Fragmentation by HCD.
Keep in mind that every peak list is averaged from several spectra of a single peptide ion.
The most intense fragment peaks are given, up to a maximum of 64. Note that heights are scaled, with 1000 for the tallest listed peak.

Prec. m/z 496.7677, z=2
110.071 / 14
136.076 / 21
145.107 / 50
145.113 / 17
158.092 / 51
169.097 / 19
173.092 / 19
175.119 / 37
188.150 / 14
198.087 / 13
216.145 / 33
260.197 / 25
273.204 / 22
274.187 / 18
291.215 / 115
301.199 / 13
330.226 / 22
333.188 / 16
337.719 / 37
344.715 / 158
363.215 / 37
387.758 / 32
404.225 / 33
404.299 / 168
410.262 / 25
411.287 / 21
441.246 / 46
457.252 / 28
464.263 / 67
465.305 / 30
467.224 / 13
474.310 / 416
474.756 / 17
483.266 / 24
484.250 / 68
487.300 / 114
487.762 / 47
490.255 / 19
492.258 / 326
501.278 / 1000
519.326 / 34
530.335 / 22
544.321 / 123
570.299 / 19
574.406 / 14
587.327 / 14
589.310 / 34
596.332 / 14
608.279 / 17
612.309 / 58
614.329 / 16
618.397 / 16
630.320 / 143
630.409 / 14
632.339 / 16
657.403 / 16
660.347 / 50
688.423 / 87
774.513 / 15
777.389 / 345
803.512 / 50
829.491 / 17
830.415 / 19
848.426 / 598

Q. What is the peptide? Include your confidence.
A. {"[iTRAQ4plex]-AFEPATGR": "99%"}

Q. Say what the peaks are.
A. 145.107 intact tag; 158.092 y1-NH3; 169.097 int PA; 173.092 int AT; 175.119 y1; 188.150 a1; 216.145 b1; 333.188 y3; 363.215 b2; 404.225 y4; 464.263 a3; 483.266 y5-H2O; 484.250 y5-NH3; 487.762 parent-H2O(2+); 492.258 b3; 501.278 y5; 589.310 b4; 612.309 y6-H2O; 630.320 y6; 660.347 b5; 777.389 y7

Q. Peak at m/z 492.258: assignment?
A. What appears at m/z 492.258 is b3, namely the first 3 residues (AFE), charge 1+.